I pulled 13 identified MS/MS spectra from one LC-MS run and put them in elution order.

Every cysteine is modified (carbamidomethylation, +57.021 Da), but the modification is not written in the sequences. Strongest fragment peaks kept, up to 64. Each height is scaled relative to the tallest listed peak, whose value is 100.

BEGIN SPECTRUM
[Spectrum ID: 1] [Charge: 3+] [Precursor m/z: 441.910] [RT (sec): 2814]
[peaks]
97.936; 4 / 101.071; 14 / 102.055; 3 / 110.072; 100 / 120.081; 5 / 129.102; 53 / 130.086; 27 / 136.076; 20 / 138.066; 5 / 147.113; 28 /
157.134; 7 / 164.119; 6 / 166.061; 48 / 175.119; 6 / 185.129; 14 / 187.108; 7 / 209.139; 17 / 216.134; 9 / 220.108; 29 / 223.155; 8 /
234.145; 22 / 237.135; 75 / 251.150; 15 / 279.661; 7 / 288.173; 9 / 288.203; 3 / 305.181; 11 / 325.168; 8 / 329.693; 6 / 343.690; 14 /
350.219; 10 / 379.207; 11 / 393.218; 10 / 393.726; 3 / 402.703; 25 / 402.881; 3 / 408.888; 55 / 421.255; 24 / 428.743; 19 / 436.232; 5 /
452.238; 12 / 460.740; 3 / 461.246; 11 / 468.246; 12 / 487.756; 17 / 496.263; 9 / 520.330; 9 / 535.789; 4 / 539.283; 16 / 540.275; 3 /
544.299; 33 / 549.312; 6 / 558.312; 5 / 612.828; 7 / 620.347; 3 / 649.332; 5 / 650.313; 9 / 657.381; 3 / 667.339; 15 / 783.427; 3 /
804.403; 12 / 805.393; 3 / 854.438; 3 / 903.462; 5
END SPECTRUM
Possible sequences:
* VHLAVHQAYASK, probability 0.99
Labelled peaks:
m/z 147.113: y1
m/z 234.145: y2
m/z 305.181: y3
m/z 468.246: y4
m/z 539.283: y5
m/z 667.339: y6
m/z 804.403: y7
m/z 402.703: y7²⁺
m/z 903.462: y8
m/z 452.238: y8²⁺
m/z 487.756: y9²⁺
m/z 544.299: y10²⁺
m/z 612.828: y11²⁺
m/z 408.888: y11³⁺
m/z 237.135: b2
m/z 350.219: b3
m/z 421.255: b4
m/z 657.381: b6
m/z 428.743: b8²⁺
m/z 129.102: y1-H2O
m/z 130.086: y1-NH3
m/z 216.134: y2-H2O
m/z 649.332: y6-H2O
m/z 650.313: y6-NH3
m/z 325.168: y6-H2O²⁺
m/z 535.789: y10-NH3²⁺
m/z 209.139: a2
m/z 436.232: p-NH3³⁺
m/z 157.134: int LA-CO
m/z 185.129: int LA
m/z 223.155: int HL-CO
m/z 251.150: int HL
m/z 101.071: immonium Q
m/z 110.072: immonium H
m/z 136.076: immonium Y

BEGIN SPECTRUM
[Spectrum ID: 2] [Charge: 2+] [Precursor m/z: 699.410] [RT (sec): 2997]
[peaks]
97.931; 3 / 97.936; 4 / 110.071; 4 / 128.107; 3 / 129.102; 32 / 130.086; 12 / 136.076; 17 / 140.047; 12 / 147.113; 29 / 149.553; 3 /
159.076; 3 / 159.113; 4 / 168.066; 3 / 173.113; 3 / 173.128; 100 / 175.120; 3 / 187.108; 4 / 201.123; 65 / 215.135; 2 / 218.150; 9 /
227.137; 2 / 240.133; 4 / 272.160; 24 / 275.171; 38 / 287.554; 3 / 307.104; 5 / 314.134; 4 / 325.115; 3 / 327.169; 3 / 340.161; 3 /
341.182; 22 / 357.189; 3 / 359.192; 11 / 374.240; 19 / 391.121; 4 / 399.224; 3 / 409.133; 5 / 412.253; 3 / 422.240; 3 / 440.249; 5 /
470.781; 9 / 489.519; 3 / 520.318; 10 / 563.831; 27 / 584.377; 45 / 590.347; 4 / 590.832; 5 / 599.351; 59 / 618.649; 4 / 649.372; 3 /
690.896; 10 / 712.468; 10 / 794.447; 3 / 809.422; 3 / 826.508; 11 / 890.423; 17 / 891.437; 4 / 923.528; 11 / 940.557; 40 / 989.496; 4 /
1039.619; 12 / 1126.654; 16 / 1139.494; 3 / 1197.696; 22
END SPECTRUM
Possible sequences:
* SIASVNNKPIVGAK, probability 0.99
Labelled peaks:
m/z 147.113: y1
m/z 218.150: y2
m/z 275.171: y3
m/z 374.240: y4
m/z 584.377: y6
m/z 712.468: y7
m/z 826.508: y8
m/z 940.557: y9
m/z 470.781: y9²⁺
m/z 1039.619: y10
m/z 520.318: y10²⁺
m/z 1126.654: y11
m/z 563.831: y11²⁺
m/z 1197.696: y12
m/z 599.351: y12²⁺
m/z 201.123: b2
m/z 272.160: b3
m/z 359.192: b4
m/z 590.832: b12²⁺
m/z 129.102: y1-H2O
m/z 130.086: y1-NH3
m/z 923.528: y9-NH3
m/z 590.347: y12-H2O²⁺
m/z 341.182: b4-H2O
m/z 440.249: b5-H2O
m/z 173.128: a2
m/z 690.896: p-NH3²⁺
m/z 159.076: int AS
m/z 159.113: int SV-CO
m/z 187.108: int SV
m/z 357.189: int NNK

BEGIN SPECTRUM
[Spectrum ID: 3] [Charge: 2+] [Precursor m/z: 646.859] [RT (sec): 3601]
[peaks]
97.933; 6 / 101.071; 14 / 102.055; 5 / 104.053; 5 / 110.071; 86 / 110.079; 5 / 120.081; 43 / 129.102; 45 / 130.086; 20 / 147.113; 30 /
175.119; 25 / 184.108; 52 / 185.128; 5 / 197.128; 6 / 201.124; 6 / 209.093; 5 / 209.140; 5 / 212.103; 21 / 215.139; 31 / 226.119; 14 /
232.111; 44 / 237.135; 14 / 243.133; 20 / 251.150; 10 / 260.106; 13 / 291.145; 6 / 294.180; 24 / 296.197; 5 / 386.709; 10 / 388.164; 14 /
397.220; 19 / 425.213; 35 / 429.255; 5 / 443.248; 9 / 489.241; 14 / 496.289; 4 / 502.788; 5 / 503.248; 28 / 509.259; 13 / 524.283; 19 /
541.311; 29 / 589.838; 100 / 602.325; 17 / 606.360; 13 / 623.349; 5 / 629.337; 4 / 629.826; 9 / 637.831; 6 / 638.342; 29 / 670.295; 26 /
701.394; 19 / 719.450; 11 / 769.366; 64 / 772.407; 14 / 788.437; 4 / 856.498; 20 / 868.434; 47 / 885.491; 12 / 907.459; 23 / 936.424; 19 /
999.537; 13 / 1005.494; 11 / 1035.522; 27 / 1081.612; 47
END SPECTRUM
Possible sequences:
* NPPQHIAQLFK, probability 0.99
Labelled peaks:
m/z 147.113: y1
m/z 294.180: y2
m/z 606.360: y5
m/z 719.450: y6
m/z 856.498: y7
m/z 1081.612: y9
m/z 541.311: y9²⁺
m/z 589.838: y10²⁺
m/z 212.103: b2
m/z 999.537: b9
m/z 129.102: y1-H2O
m/z 130.086: y1-NH3
m/z 291.145: b3-H2O
m/z 868.434: b8-H2O
m/z 184.108: a2
m/z 638.342: p-NH3²⁺
m/z 185.128: int IA
m/z 226.119: int PQ
m/z 251.150: int HI
m/z 101.071: immonium Q
m/z 110.071: immonium H
m/z 120.081: immonium F

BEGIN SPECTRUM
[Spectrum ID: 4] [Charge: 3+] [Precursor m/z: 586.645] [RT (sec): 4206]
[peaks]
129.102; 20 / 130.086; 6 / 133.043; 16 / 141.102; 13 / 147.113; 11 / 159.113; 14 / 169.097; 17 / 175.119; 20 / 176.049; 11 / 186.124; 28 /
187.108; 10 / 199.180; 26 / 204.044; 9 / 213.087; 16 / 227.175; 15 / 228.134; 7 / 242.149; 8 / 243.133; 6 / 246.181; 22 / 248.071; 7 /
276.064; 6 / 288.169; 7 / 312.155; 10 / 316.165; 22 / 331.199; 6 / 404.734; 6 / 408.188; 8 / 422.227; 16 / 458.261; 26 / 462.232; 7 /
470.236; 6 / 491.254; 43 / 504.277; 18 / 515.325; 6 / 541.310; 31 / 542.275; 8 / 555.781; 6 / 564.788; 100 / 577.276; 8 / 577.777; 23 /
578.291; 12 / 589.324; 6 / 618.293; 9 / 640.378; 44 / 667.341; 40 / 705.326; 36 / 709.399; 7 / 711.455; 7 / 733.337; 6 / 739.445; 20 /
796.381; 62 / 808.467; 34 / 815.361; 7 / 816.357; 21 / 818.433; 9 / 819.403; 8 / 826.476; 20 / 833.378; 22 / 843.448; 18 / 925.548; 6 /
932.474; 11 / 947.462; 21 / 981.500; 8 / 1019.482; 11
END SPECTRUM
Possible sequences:
* VRLGDVVSVQSCPDVK, probability 0.99
Labelled peaks:
m/z 147.113: y1
m/z 246.181: y2
m/z 458.261: y4
m/z 618.293: y5
m/z 705.326: y6
m/z 833.378: y7
m/z 1019.482: y9
m/z 541.310: b5
m/z 640.378: b6
m/z 739.445: b7
m/z 826.476: b8
m/z 925.548: b9
m/z 129.102: y1-H2O
m/z 130.086: y1-NH3
m/z 816.357: y7-NH3
m/z 408.188: y7-H2O²⁺
m/z 808.467: b8-H2O
m/z 404.734: b8-H2O²⁺
m/z 711.455: a7
m/z 312.155: int PDV
m/z 133.043: immonium C(cam)

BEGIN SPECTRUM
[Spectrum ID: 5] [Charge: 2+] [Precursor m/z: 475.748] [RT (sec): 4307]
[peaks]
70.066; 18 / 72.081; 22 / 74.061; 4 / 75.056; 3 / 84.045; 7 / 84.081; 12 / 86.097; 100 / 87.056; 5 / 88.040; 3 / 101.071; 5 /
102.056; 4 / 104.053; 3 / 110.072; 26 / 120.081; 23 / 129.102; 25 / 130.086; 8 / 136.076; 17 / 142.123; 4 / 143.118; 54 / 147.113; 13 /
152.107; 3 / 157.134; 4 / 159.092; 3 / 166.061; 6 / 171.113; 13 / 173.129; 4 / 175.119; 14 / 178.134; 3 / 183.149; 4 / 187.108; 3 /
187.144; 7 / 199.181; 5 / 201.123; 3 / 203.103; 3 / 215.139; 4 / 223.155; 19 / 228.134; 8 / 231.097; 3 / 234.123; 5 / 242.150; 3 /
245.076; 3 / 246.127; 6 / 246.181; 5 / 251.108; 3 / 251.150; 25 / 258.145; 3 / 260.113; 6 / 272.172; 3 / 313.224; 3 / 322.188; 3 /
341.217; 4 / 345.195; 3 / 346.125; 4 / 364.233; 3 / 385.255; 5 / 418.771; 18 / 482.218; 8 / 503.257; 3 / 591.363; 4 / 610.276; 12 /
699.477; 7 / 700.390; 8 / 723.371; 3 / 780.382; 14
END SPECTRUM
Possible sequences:
* GIGLQFCR, probability 0.99
Labelled peaks:
m/z 175.119: y1
m/z 482.218: y3
m/z 610.276: y4
m/z 780.382: y6
m/z 171.113: b2
m/z 228.134: b3
m/z 341.217: b4
m/z 143.118: a2
m/z 313.224: a4
m/z 242.150: int LQ
m/z 84.045: immonium Q-NH3
m/z 86.097: immonium L/I
m/z 101.071: immonium Q
m/z 120.081: immonium F

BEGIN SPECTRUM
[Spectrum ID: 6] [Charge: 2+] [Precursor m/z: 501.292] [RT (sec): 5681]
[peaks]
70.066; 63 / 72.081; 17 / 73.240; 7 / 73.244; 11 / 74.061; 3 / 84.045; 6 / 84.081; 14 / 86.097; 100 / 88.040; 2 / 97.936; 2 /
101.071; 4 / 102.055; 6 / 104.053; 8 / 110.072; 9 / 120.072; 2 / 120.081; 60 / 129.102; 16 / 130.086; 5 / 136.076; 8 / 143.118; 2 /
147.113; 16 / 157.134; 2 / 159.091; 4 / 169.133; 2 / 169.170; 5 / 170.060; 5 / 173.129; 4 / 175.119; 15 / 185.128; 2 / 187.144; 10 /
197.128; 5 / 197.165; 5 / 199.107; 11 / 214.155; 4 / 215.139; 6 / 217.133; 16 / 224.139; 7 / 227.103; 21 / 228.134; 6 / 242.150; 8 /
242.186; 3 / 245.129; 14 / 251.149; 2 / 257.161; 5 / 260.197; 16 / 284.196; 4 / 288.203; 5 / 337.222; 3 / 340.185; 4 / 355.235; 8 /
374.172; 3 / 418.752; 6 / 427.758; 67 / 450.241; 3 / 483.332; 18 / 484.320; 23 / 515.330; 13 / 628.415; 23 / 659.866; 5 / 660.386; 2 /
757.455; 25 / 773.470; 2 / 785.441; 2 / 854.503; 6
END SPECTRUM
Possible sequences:
* FPEINLIR, probability 0.99
Labelled peaks:
m/z 175.119: y1
m/z 288.203: y2
m/z 515.330: y4
m/z 628.415: y5
m/z 757.455: y6
m/z 854.503: y7
m/z 427.758: y7²⁺
m/z 245.129: b2
m/z 374.172: b3
m/z 418.752: y7-H2O²⁺
m/z 217.133: a2
m/z 199.107: int PE-CO
m/z 227.103: int PE
m/z 228.134: int IN
m/z 340.185: int PEI
m/z 70.066: immonium P
m/z 84.045: immonium E-H2O
m/z 86.097: immonium L/I
m/z 102.055: immonium E
m/z 120.081: immonium F

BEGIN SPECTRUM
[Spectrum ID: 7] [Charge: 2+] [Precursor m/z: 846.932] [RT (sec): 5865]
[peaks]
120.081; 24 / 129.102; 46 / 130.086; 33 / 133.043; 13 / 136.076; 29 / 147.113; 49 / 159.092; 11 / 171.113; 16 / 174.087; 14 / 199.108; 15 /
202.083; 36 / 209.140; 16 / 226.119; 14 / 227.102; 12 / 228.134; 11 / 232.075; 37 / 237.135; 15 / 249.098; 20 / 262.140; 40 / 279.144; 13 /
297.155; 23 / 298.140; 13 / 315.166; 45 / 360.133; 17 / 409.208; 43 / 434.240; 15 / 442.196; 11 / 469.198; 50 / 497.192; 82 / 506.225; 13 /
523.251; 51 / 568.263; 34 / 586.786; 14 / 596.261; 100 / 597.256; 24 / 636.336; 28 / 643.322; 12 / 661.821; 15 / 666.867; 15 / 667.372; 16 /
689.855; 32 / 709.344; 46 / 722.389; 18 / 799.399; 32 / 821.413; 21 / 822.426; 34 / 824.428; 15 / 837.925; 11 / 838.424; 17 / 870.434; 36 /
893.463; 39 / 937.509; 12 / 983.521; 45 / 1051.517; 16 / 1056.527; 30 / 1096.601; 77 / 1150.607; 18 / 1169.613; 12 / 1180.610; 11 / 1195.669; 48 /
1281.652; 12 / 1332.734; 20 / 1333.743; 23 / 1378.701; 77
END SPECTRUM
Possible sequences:
* NSLPTNELQVYTWK, probability 0.99
Labelled peaks:
m/z 147.113: y1
m/z 434.240: y3
m/z 824.428: y6
m/z 937.509: y7
m/z 1180.610: y9
m/z 1281.652: y10
m/z 1378.701: y11
m/z 689.855: y11²⁺
m/z 202.083: b2
m/z 315.166: b3
m/z 129.102: y1-H2O
m/z 130.086: y1-NH3
m/z 297.155: b3-H2O
m/z 298.140: b3-NH3
m/z 174.087: a2
m/z 837.925: p-H2O²⁺
m/z 838.424: p-NH3²⁺
m/z 442.196: int PTNE
m/z 136.076: immonium Y
m/z 159.092: immonium W
Likely interfering peptide: ACQHVILAYLNFDK, 2+, precursor 846.43. Ions: b2 232.075, y2 262.140, b3 360.133, y3 409.208, b4 497.192, y4 523.251, b5 596.261, y5 636.336, b6 709.344, y6 799.399, b7 822.426, y7 870.434, b8 893.463, y8 983.521, b9 1056.527, y9 1096.601, b10 1169.613, y10 1195.669, y11 1332.734

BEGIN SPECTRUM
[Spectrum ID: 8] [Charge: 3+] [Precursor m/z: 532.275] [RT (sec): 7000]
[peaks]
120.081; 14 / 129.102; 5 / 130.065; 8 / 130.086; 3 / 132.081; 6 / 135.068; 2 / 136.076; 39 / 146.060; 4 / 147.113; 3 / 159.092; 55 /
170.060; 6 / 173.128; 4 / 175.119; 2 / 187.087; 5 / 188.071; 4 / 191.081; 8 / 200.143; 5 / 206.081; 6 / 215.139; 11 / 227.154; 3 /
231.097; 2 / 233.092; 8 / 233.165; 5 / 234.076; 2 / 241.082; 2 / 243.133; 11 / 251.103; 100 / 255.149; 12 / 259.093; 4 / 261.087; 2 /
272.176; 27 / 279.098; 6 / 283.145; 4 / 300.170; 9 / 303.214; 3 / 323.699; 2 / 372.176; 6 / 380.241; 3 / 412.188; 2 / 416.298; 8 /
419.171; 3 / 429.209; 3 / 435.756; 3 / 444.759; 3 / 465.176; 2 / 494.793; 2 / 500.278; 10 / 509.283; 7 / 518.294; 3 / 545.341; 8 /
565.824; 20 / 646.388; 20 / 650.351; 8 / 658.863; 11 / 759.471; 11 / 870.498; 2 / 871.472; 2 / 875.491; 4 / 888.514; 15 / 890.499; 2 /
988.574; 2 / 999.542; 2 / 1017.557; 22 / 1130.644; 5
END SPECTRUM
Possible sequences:
* DYWLEELTELRK, probability 0.99
Labelled peaks:
m/z 147.113: y1
m/z 303.214: y2
m/z 416.298: y3
m/z 545.341: y4
m/z 646.388: y5
m/z 323.699: y5²⁺
m/z 759.471: y6
m/z 380.241: y6²⁺
m/z 888.514: y7
m/z 444.759: y7²⁺
m/z 1017.557: y8
m/z 509.283: y8²⁺
m/z 1130.644: y9
m/z 565.824: y9²⁺
m/z 658.863: y10²⁺
m/z 279.098: b2
m/z 465.176: b3
m/z 129.102: y1-H2O
m/z 130.086: y1-NH3
m/z 870.498: y7-H2O
m/z 435.756: y7-H2O²⁺
m/z 999.542: y8-H2O
m/z 500.278: y8-H2O²⁺
m/z 650.351: y10-NH3²⁺
m/z 261.087: b2-H2O
m/z 251.103: a2
m/z 215.139: int LT
m/z 231.097: int TE
m/z 241.082: int EE-H2O
m/z 243.133: int LE
m/z 259.093: int EE
m/z 272.176: int WL-CO
m/z 300.170: int WL
m/z 372.176: int LEE
m/z 136.076: immonium Y
m/z 159.092: immonium W

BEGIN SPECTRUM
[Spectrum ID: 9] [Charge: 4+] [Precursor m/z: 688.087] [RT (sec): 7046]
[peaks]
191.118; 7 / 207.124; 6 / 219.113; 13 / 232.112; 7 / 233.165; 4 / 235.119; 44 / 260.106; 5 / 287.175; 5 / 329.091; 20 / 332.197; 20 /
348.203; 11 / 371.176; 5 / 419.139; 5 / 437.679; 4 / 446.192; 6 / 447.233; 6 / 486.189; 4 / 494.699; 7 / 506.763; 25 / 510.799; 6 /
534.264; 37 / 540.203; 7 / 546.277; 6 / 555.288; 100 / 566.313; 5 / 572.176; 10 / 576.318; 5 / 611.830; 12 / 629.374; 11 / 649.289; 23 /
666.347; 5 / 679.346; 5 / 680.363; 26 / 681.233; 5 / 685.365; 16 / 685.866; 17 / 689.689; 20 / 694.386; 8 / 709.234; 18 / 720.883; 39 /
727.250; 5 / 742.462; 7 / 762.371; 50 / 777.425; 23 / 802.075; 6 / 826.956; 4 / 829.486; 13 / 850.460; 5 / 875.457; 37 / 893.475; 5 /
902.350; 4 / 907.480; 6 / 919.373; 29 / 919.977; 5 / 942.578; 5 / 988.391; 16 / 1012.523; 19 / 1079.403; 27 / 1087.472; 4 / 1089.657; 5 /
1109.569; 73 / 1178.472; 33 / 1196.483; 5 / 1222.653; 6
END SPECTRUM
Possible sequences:
* EGCNEHPICVIAFLPHILDSGASGR, probability 0.99
Labelled peaks:
m/z 447.233: y5
m/z 534.264: y6
m/z 649.289: y7
m/z 762.371: y8
m/z 875.457: y9
m/z 1012.523: y10
m/z 506.763: y10²⁺
m/z 1109.569: y11
m/z 555.288: y11²⁺
m/z 1222.653: y12
m/z 611.830: y12²⁺
m/z 685.365: y13²⁺
m/z 720.883: y14²⁺
m/z 777.425: y15²⁺
m/z 826.956: y16²⁺
m/z 727.250: b6
m/z 1196.483: b10
m/z 329.091: b3-H2O
m/z 572.176: b5-H2O
m/z 709.234: b6-H2O
m/z 919.373: b8-H2O
m/z 1079.403: b9-H2O
m/z 540.203: b9-H2O²⁺
m/z 1178.472: b10-H2O
m/z 191.118: int AF-CO
m/z 207.124: int HP-CO
m/z 219.113: int AF
m/z 232.112: int CV-CO
m/z 235.119: int HP
m/z 260.106: int CV
m/z 332.197: int IAF
m/z 348.203: int HPI
m/z 371.176: int PIC
m/z 576.318: int PHILD
m/z 685.866: y13²⁺ 13C

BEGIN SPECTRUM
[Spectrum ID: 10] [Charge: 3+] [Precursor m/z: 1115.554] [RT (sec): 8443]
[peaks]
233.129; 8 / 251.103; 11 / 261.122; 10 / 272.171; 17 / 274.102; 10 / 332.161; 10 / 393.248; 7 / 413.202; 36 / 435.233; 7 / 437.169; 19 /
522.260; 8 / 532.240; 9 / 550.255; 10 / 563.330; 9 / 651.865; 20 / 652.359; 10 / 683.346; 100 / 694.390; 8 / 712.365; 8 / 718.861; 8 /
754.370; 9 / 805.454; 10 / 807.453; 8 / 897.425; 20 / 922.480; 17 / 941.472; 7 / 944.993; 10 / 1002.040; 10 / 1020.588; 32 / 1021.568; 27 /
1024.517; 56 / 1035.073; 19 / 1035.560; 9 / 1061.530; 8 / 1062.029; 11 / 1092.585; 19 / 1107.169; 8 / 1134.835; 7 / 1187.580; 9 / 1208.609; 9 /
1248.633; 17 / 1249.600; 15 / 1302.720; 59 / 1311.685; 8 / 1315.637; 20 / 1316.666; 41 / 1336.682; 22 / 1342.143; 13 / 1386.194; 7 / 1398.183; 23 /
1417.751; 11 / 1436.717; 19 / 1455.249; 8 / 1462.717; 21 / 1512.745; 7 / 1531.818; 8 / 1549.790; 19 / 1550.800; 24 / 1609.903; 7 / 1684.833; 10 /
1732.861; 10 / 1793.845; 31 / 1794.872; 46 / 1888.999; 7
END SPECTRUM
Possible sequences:
* YSADLYTDDADLLGVSDIDPLAVDMIKYPR, probability 0.90
Labelled peaks:
m/z 272.171: y2
m/z 435.233: y3
m/z 563.330: y4
m/z 807.453: y6
m/z 922.480: y7
m/z 1092.585: y9
m/z 1302.720: y11
m/z 651.865: y11²⁺
m/z 1417.751: y12
m/z 1888.999: y17
m/z 944.993: y17²⁺
m/z 1208.609: y22²⁺
m/z 1316.666: y24²⁺
m/z 1398.183: y25²⁺
m/z 251.103: b2
m/z 437.169: b4
m/z 550.255: b5
m/z 532.240: b5-H2O
m/z 274.102: int SAD

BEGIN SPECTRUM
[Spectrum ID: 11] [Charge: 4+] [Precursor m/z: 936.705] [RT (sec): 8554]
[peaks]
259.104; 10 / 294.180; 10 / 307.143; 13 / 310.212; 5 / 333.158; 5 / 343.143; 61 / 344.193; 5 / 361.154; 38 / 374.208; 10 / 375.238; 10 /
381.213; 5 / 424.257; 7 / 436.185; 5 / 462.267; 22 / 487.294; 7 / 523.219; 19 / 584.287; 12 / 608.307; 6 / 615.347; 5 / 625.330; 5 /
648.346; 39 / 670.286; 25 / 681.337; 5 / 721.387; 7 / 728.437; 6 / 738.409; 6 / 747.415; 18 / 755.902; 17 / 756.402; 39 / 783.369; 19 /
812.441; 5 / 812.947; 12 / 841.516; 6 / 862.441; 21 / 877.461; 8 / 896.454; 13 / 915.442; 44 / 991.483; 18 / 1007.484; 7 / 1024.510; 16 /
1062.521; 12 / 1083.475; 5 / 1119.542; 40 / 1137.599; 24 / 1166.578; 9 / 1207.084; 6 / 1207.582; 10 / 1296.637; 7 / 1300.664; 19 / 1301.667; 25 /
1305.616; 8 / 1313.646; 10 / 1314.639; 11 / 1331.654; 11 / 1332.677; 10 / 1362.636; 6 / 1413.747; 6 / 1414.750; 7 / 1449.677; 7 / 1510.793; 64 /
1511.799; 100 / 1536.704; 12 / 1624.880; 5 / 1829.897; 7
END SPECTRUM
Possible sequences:
* SNGLGPVLSGNTSFPVINCPPVSSGWGAEDVWSSLR, probability 0.90
Labelled peaks:
m/z 375.238: y3
m/z 462.267: y4
m/z 648.346: y5
m/z 747.415: y6
m/z 374.208: y6²⁺
m/z 862.441: y7
m/z 991.483: y8
m/z 1062.521: y9
m/z 1119.542: y10
m/z 1305.616: y11
m/z 1362.636: y12
m/z 1449.677: y13
m/z 1536.704: y14
m/z 1829.897: y17
m/z 915.442: y17²⁺
m/z 1207.084: y22²⁺
m/z 259.104: b3
m/z 625.330: b7
m/z 738.409: b8
m/z 1331.654: b14
m/z 608.307: b7-NH3
m/z 721.387: b8-NH3
m/z 1166.578: b13-H2O
m/z 1313.646: b14-H2O
m/z 1314.639: b14-NH3
m/z 294.180: int PPV
m/z 310.212: int PVL
m/z 381.213: int PPVS
m/z 424.257: int PVIN
m/z 584.287: int PVINC
m/z 681.337: int PVINCP
m/z 1207.582: y22²⁺ 13C

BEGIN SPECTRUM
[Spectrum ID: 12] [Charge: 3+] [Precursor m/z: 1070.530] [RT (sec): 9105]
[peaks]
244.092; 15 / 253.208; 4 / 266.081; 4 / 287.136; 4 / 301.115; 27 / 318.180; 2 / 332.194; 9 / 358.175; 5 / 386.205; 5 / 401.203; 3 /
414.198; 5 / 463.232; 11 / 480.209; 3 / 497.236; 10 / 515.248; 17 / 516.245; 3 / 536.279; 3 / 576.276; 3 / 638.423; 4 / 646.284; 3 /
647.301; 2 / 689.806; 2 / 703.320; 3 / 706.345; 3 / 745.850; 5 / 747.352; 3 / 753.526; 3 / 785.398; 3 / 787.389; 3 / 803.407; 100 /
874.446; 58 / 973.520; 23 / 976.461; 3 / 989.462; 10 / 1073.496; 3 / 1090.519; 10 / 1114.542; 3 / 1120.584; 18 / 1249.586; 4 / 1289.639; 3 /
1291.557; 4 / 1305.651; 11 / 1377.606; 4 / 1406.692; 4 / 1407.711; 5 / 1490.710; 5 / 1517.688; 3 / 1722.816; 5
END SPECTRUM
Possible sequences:
* DQGLTPDSLYASELLEATGQFVAPGSVMGQK, probability 0.99
Labelled peaks:
m/z 332.194: y3
m/z 463.232: y4
m/z 706.345: y7
m/z 803.407: y8
m/z 874.446: y9
m/z 973.520: y10
m/z 1120.584: y11
m/z 1305.651: y13
m/z 1406.692: y14
m/z 244.092: b2
m/z 301.115: b3
m/z 414.198: b4
m/z 515.248: b5
m/z 1090.519: b10
m/z 1377.606: b13
m/z 1490.710: b14
m/z 785.398: y8-H2O
m/z 497.236: b5-H2O
m/z 1073.496: b10-NH3
m/z 386.205: a4
m/z 287.136: int TGQ
m/z 318.180: int FVA
m/z 358.175: int ATGQ
m/z 401.203: int ASEL
m/z 647.301: int PDSLYA

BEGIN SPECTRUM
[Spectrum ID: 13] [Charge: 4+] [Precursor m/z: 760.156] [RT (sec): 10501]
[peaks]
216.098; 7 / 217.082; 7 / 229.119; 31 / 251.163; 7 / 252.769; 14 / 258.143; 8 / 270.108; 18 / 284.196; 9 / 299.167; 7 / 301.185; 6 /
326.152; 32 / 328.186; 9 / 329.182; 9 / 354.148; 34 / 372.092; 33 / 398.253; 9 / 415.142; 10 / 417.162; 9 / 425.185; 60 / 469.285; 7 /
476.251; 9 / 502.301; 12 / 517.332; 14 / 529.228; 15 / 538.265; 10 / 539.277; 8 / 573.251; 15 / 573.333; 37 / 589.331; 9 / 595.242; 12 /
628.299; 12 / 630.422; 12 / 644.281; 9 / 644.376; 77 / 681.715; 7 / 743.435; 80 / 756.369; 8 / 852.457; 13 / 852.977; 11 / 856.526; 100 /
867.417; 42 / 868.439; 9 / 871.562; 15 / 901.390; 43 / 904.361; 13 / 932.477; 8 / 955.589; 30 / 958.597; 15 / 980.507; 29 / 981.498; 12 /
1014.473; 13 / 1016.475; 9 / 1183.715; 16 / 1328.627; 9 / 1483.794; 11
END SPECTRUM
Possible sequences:
* DTAEGVAQELVSAGLIDGQDLVIVAANLQK, probability 0.99
Labelled peaks:
m/z 502.301: y4
m/z 573.333: y5
m/z 644.376: y6
m/z 743.435: y7
m/z 856.526: y8
m/z 955.589: y9
m/z 1183.715: y11
m/z 1483.794: y14
m/z 217.082: b2
m/z 417.162: b4
m/z 573.251: b6
m/z 644.281: b7
m/z 901.390: b9
m/z 1014.473: b10
m/z 1328.627: b14
m/z 258.143: y2-NH3
m/z 270.108: b3-H2O
m/z 216.098: int SAG
m/z 229.119: int ID
m/z 284.196: int GLI
m/z 328.186: int DLV
m/z 329.182: int SAGL

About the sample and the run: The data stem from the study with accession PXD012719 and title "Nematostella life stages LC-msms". Organism(s): Nematostella vectensis. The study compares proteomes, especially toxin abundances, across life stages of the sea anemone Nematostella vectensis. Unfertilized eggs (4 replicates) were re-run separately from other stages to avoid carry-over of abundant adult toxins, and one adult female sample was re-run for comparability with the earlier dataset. The peptides come from proteins digested with trypsin. Spectra were recorded on Q Exactive using HCD fragmentation.